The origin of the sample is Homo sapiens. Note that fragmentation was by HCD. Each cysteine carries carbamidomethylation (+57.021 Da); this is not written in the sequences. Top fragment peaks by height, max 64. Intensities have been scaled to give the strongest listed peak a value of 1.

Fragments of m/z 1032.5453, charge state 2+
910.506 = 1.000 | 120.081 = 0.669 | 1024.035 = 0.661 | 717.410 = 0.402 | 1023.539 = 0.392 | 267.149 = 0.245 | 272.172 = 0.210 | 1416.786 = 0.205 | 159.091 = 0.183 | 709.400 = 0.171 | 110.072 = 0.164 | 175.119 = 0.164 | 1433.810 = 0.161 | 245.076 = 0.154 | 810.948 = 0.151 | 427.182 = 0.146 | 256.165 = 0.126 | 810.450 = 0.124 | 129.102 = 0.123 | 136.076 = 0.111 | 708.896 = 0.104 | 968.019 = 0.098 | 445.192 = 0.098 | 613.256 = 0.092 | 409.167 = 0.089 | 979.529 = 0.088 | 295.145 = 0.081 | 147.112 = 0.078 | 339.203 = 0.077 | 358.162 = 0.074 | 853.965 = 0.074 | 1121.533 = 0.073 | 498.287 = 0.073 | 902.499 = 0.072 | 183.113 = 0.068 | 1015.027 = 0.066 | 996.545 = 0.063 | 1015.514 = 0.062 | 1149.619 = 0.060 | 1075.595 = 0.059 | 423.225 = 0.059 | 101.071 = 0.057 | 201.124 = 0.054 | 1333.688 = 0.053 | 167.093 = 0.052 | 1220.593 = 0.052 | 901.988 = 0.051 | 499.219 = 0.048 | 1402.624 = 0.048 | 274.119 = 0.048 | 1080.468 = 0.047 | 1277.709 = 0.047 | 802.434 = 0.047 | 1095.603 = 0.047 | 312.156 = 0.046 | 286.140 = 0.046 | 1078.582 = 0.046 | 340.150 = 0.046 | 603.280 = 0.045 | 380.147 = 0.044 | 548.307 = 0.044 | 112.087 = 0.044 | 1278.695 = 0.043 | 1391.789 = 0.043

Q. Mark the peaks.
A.
m/z 175.119: y(1) +R
m/z 272.172: y(2) +P
m/z 996.545: y(8)
m/z 548.307: y(9)++ +V
m/z 1433.810: y(13)
m/z 717.410: y(13)++
m/z 810.450: y(14)++ +W
m/z 853.965: y(15)++ +S
m/z 910.506: y(16)++ +L
m/z 968.019: y(17)++ +D
m/z 245.076: b(2) +ED
m/z 358.162: b(3) +L
m/z 445.192: b(4) +S
m/z 979.529: y(8)-NH3
m/z 1078.582: y(9)-NH3
m/z 1149.619: y(10)-NH3
m/z 1416.786: y(13)-NH3
m/z 708.896: y(13)-NH3++
m/z 901.988: y(16)-NH3++
m/z 340.150: b(3)-H2O
m/z 427.182: b(4)-H2O
m/z 613.256: b(5)-H2O
m/z 1023.539: parent-H2O++
m/z 1024.035: parent-NH3++
m/z 183.113: int(LS-H2O)
m/z 201.124: int(LS)
m/z 274.119: int(SW)
m/z 339.203: int(PGLA)
m/z 110.072: immonium H
m/z 112.087: immonium R-NH3
m/z 120.081: immonium F
m/z 159.091: immonium W
m/z 709.400: y(13)-NH3++ M+1
m/z 810.948: y(14)++ M+1

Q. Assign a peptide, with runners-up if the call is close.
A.
- EDLSWPGLAVGNLFHRPR (99%)

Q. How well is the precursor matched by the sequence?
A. The calculated m/z comes out at 1032.5423, for an error of +2.9 ppm.

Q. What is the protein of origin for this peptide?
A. Renin receptor (ATP6AP2, O75787), residues 56 to 73.

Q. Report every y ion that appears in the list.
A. y1, y2, y8, y9, y13, y14, y15, y16 and y17.

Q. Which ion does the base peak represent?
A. m/z 910.506 represents y(16)++, namely the last 16 residues (LSWPGLAVGNLFHRPR), charge 2+.